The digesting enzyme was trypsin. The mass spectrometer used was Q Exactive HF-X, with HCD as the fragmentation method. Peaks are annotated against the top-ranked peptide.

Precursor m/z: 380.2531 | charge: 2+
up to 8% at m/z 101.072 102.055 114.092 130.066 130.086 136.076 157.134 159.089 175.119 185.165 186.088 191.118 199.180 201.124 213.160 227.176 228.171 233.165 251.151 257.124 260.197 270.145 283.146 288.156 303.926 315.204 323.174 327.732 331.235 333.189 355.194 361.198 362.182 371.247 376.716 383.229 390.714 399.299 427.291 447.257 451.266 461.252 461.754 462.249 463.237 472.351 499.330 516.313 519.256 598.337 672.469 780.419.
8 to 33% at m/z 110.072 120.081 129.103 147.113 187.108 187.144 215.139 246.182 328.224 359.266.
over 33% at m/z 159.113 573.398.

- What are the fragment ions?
  129.10 (y1-18), 130.09 (y1-17), 147.11 (y1), 159.11 (a2), 185.17 (LV-28 internal), 187.11 (b2), 187.14 (TL-28 internal), 199.18 (LL-28 internal), 201.12 (VT internal), 213.16 (LV internal), 215.14 (TL internal), 227.18 (LL internal), 228.17 (y2-18), 246.18 (y2), 270.15 (b3-18), 288.16 (b3), 327.73 (y6-18^2), 328.22 (y6-17^2), 359.27 (y3), 371.25 (parent-18^2), 383.23 (b4-18), 427.29 (VTLL internal), 472.35 (y4), 573.40 (y5), 672.47 (y6)

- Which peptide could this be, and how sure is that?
    SVTLLVK (0.99)

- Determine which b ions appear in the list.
  b2 and b3.

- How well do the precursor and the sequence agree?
  We calculate m/z 380.2524, so the error is +1.9 ppm.

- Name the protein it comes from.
  T-complex protein 1 subunit zeta (Cct6a, P80317), residues 371 to 377 (not unique: other genes encoding it, 1).

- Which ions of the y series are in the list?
  y1, y2, y3, y4, y5 and y6.